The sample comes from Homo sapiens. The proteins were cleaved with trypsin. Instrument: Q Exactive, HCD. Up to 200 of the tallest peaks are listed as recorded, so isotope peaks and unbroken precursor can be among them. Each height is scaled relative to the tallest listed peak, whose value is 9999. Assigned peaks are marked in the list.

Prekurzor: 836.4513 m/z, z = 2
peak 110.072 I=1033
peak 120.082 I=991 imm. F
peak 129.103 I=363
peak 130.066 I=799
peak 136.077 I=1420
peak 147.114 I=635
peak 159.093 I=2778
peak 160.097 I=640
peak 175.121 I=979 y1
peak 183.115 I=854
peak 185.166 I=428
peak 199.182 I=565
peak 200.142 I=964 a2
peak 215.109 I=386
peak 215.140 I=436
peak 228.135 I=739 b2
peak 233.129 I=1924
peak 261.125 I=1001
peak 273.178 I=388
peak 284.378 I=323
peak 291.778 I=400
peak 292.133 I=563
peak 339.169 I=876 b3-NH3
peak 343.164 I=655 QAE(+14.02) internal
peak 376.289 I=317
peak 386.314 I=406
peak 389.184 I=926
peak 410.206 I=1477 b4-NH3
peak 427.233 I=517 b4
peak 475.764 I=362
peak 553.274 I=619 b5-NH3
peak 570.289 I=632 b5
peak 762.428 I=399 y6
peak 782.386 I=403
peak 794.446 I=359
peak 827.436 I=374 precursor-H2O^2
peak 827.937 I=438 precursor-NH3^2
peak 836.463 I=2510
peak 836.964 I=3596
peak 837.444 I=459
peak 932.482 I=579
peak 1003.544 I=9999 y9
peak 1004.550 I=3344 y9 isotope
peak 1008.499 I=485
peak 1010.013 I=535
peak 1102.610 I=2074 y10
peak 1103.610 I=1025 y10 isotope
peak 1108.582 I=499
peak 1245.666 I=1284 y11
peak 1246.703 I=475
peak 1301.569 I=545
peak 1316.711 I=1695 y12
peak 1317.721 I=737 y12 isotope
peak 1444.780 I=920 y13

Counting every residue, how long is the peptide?
15 amino acid residues.

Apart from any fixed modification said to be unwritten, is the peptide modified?
Yes, list methylation on E5.

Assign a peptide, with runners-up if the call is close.
QVQAE(+14.02)VPGSPIFVMR
Match confidence: high